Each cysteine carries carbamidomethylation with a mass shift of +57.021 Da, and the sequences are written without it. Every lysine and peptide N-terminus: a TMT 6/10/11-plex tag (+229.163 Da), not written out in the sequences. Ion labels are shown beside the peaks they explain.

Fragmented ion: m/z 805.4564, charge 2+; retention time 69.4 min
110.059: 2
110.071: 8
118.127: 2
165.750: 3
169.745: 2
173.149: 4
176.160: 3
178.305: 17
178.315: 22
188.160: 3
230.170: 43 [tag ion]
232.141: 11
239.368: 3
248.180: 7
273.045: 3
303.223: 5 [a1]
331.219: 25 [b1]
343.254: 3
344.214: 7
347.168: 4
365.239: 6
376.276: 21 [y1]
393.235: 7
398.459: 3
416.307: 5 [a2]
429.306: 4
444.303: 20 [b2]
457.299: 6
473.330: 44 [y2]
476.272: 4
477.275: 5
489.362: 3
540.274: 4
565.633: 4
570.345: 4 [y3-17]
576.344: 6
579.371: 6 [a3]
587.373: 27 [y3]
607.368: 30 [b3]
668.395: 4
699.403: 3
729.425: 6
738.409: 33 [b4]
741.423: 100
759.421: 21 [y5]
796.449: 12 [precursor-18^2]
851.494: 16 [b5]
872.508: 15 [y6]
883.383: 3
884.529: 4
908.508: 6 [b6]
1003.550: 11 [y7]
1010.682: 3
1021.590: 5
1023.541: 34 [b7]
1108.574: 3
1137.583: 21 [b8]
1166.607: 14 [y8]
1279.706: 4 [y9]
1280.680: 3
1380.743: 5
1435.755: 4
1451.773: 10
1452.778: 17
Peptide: TLYMIGDNPK (prob. 99%)
Elemental formula: C67[13C]8H122N14[15N]2O20S | Matched intensity: 56% | Cleavages seen: 9 of 9 | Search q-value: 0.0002 | Observed mass: 1608.898 Da | Residues whose order the peaks leave open: none

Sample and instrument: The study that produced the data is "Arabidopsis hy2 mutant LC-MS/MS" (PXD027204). The sample material stems from Arabidopsis thaliana. Recorded for this sample: strain: Col-4; material: seedlings; genotype: wild type; medium: half-strength Murashige and Skoog, 1% sucrose, agar; fraction: 5. Cleaved with trypsin. Fragmentation: HCD; instrument: Orbitrap Fusion Lumos.